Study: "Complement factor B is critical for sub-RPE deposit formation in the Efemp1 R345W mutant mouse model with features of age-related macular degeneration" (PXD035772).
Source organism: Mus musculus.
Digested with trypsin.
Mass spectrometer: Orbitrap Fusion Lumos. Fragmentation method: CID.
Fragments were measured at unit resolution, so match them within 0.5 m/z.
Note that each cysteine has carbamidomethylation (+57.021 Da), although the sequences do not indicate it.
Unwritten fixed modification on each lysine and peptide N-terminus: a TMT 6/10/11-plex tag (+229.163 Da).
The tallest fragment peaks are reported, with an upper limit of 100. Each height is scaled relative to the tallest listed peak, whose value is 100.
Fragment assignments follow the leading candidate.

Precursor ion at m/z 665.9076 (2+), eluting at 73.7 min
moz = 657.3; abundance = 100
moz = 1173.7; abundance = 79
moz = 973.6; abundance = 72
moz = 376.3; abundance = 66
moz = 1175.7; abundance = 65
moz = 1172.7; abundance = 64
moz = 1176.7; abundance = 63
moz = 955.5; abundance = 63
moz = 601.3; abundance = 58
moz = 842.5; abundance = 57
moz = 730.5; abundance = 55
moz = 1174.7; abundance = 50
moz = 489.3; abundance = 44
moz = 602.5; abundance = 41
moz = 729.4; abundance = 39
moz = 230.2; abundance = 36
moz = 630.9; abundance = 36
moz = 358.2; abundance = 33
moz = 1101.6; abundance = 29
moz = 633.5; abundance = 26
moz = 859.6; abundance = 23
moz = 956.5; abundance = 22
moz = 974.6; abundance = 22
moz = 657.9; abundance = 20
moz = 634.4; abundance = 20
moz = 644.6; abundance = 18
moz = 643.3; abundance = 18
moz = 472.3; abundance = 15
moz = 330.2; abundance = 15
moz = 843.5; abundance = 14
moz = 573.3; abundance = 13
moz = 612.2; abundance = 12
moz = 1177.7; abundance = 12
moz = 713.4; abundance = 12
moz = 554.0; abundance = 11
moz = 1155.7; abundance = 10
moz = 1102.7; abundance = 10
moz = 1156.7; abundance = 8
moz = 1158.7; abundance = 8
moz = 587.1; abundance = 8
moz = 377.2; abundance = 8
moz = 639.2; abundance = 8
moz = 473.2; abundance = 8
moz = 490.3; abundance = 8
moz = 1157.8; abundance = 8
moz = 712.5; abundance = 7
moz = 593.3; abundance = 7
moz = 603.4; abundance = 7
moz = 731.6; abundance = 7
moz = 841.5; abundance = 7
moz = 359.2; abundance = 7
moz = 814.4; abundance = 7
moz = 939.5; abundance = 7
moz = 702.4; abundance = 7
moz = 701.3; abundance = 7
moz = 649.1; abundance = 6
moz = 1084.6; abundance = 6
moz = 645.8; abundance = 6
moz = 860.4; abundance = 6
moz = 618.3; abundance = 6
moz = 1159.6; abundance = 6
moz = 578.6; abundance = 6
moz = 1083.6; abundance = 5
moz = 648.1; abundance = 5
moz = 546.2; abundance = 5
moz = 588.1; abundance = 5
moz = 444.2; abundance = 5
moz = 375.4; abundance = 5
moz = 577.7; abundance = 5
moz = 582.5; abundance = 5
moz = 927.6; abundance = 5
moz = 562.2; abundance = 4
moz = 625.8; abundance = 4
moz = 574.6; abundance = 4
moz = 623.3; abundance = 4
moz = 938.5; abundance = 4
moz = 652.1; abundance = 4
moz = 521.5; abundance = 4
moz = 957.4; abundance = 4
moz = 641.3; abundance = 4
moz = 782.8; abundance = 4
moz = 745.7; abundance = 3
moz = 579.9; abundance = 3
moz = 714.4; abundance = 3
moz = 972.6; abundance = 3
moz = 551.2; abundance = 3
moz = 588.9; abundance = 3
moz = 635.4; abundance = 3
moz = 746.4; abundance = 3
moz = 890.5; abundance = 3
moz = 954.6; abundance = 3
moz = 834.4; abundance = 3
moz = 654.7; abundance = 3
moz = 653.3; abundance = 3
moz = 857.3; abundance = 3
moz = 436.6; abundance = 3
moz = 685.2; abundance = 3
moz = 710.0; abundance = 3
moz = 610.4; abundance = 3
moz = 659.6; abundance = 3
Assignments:
330.2: a(1)
358.2: b(1)
376.3: y(1)
377.2: y(1) iso1
472.3: b(2)
489.3: y(2)
490.3: y(2) iso1
573.3: a(3)
601.3: b(3)
602.5: y(3)
603.4: y(3) iso1
657.3: precursor-H2O²⁺
701.3: a(4)
713.4: y(4)-NH3
714.4: y(4)-NH3 iso1
729.4: b(4)
730.5: y(4)
731.6: y(4) iso1
841.5: y(5)-H2O
842.5: b(5)
843.5: b(5) iso1
859.6: y(5)
860.4: y(5) iso1
927.6: a(6)
938.5: b(6)-NH3
955.5: b(6)
956.5: b(6) iso1
973.6: y(6)
974.6: y(6) iso1
Rank 1: QNEQLLK (99%)
Modifications: only the fixed ones | Molecular formula: C53[13C]8H105N13[15N]2O17 | Precursor error: -1.2 ppm | Intensity explained: 50% | Protein's organism: Mus musculus | Precursor neutral mass: 1329.801 Da